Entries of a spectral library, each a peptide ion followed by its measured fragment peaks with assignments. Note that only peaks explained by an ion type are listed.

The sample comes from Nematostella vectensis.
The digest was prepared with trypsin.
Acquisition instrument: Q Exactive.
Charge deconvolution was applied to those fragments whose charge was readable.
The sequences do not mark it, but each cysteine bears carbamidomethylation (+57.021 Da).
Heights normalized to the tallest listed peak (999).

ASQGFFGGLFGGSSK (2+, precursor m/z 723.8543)
101.0713	536	Imm-Q
120.0810	443	Imm-F
129.1024	172	y1-H2O
130.0863	56	y1-NH3
131.0813	70	a2
141.0657	85	b2-H2O
143.1182	35	int. GL-CO
147.1126	102	y1
158.0925	41	int. QG-CO
159.0765	70	b2
171.1131	34	int. GL
186.0873	102	int. QG
198.0878	47	int. SQ-H2O
205.0974	53	int. GF
216.0979	108	int. SQ
228.1341	30	int. GGL
234.1455	74	y2
262.1183	41	int. FGG
269.1243	132	b3-H2O
273.1184	88	int. SQG
321.1794	64	y3
326.1457	36	b4-H2O
333.1568	90	int. QGF
344.1558	188	b4
352.1647	43	int. GFF
378.1982	94	y4
417.2084	30	y5-H2O
435.2195	374	y5
473.2117	42	b5-H2O
474.2030	33	b5-NH3
491.2237	51	b5
582.2881	359	y6
695.3694	82	y7
752.3957	218	y8
809.4146	973	y9
956.4827	999	y10
1103.5503	324	y11
1160.5726	702	y12
1270.6218	286	y13-H2O
1271.5953	41	y13-NH3
Assignment confidence: 0.99

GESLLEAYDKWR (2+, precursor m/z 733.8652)
102.0554	140	Imm-E
136.0756	352	Imm-Y
159.0766	94	a2
159.0917	80	Imm-W
175.1195	248	y1
187.0716	249	b2
256.0929	225	b3-H2O
274.1017	346	b3
359.1931	83	a4
361.1985	66	y2
369.1780	270	b4-H2O
387.1917	104	b4
484.2412	67	y7^2
489.2946	272	y3
604.3190	88	y4
767.3832	350	y5
838.4198	597	y6
949.4449	127	y7-H2O
967.4618	843	y7
1080.5465	753	y8
1193.6279	110	y9
1280.6626	300	y10
1466.7273	999	precursor
Assignment confidence: 0.99

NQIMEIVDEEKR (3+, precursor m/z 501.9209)
104.0531	222	Imm-M
158.0913	25	y1-NH3
175.1190	276	y1
185.1650	364	int. IV-CO
213.1595	267	int. IV
215.1384	133	int. EI-CO
217.1373	235	int. IM-CO
225.0989	25	b2-H2O
226.0822	259	b2-NH3
233.0949	153	int. ME-CO
242.1499	28	int. QI
243.1091	372	b2
243.1333	54	int. EI
245.1321	148	int. IM
261.0910	407	int. ME
303.2137	223	y2
356.1930	58	b3
374.1737	244	int. IME
432.2567	97	y3
561.2994	236	y4
622.8186	46	y10-NH3^2
658.3168	26	y5-H2O
659.2988	48	y5-NH3
676.3239	999	y5
775.3951	912	y6
888.4808	699	y7
999.5075	270	y8-H2O
1017.5241	529	y8
1148.5598	648	y9
1261.6453	191	y10
1371.6917	100	y11-H2O
Assignment confidence: 0.99

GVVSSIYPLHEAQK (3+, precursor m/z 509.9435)
110.0716	142	Imm-H
129.1024	862	a2
130.0863	75	y1-NH3
136.0757	312	Imm-Y
147.0763	12	int. SS-CO
147.1129	105	y1
157.0972	252	b2
159.1127	62	int. VS-CO
169.0979	14	int. VS-H2O
171.1494	51	int. VV-CO
173.1287	113	int. SI-CO
175.0719	28	int. SS
183.1131	23	int. SI-H2O
183.1491	43	int. PL-CO
187.1078	95	int. VS
199.1442	13	int. VV
201.1239	84	int. SI
211.1439	84	int. PL
249.1601	70	int. IY-CO
256.1646	67	b3
258.1454	31	y2-NH3
270.1447	249	int. SSI-H2O
277.1534	30	int. IY
288.1553	99	int. SSI
306.6582	28	y5^2
346.2090	37	y3
451.2196	13	int. SSIY
475.2523	49	y4
477.2443	50	int. PLHE
548.2826	68	int. PLHEA
549.8026	42	y9^2
594.3067	14	y5-H2O
595.2851	14	y5-NH3
612.3093	147	y5
676.3409	84	int. PLHEAQ
686.3597	12	y12^2
725.3981	42	y6
805.4310	39	y7-NH3
822.4461	999	y7
967.4865	12	y8-H2O
985.5099	526	y8
1098.5848	30	y9
1185.6223	48	y10
1272.6611	132	y11
Assignment confidence: 0.99

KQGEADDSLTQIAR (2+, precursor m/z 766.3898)
175.1190	49	y1
186.0874	13	int. QG
239.1500	65	b2-H2O
240.1341	81	b2-NH3
246.1563	35	y2
257.1602	33	b2
315.1312	17	int. QGE
359.2405	15	y3
443.2253	16	b4
487.2982	22	y4
588.3483	37	y5
629.2911	28	b6
701.4306	16	y6
744.3130	15	b7
757.3840	29	precursor-H2O^2
788.4589	127	y7
903.4861	106	y8
1018.5149	86	y9
1089.5529	107	y10
1218.5974	40	y11
1257.6039	10	y12-H2O
1275.6161	319	y12
1385.6614	70	y13-H2O
1386.6477	73	y13-NH3
1403.6776	89	y13
1531.7687	999	precursor
Assignment confidence: 0.99